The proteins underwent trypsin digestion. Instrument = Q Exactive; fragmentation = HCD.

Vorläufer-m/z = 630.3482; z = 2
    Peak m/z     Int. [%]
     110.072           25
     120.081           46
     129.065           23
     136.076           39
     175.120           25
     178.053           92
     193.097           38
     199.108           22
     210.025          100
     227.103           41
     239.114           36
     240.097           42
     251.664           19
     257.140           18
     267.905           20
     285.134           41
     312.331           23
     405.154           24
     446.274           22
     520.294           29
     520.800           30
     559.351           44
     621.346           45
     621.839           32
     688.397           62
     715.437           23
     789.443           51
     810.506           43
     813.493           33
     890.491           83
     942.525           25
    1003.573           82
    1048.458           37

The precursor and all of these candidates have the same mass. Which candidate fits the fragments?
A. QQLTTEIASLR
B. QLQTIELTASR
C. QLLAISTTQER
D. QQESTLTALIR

Answer: A

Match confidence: 99%
Peak labels:
- y1, 175.12
- b2-H2O, 239.11
- b2-NH3, 240.10
- y4, 446.27
- y5, 559.35
- precursor-H2O 2+, 621.35
- precursor-NH3 2+, 621.84
- y6, 688.40
- y7, 789.44
- y8, 890.49
- y9, 1003.57